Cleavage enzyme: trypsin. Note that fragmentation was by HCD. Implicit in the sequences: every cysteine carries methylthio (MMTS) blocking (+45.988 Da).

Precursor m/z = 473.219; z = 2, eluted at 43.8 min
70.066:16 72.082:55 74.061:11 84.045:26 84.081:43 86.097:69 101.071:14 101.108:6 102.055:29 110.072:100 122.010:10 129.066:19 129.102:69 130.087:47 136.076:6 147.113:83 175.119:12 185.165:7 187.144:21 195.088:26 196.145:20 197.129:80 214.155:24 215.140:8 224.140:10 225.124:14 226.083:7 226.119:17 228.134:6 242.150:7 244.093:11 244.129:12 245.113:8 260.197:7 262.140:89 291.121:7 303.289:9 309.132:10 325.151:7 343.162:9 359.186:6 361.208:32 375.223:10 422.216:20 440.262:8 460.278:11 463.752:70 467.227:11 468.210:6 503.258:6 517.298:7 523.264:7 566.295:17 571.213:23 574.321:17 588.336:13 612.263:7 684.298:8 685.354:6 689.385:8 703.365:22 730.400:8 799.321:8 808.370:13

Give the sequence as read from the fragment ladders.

From precursor m/z 473.219 and charge 2+, the neutral mass comes to 944.423 Da.

Take water plus a proton (19.018) as the start and read the y series from the C-terminus:
y1 147.113: +128.095 = K
y2 262.140: +115.027 = D
y3 375.223: +113.083 = L/I
y? 808.370: +433.147 = an unassigned stretch
Gap from the last y ion to MH+: 137.06 = H

b series, N-terminal end first, starting from the mass of a proton (1.007):
b2 195.088: +194.081 = possibly G + H (order not shown)
b3 309.132: +114.044 = N
b4 422.216: +113.084 = L/I
b5 571.213: +148.997 = C(+45.99)
b6 684.298: +113.085 = L/I
b7 799.321: +115.023 = D
Mass difference, last b ion to MH+ minus H2O: 128.10 = K

The complement of y 808.370 lies 57.02 from b 195.088: G

The matching peptide is HGNLCLDK; 944.421 Da is its calculated mass. The mass differences alone cannot distinguish L from I.

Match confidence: 99%
Peak annotations: 110.072 -> imm(H); 262.140 -> y2; 147.113 -> y1; 86.097 -> imm(L/I); 129.102 -> y1-H2O; 130.087 -> y1-NH3; 84.081 -> imm(K-NH3); 195.088 -> b2; 571.213 -> b5; 422.216 -> b4; 808.370 -> y7; 244.129 -> y2-H2O; 309.132 -> b3; 375.223 -> y3; 799.321 -> b7; 245.113 -> y2-NH3; 684.298 -> b6; 291.121 -> b3-H2O; 101.108 -> imm(K)
Further peaks fit a co-eluting peptide: QIENVVDK [z=2] - 242.150 -> b2; 361.208 -> y3; 460.278 -> y4; 574.321 -> y5; 703.365 -> y6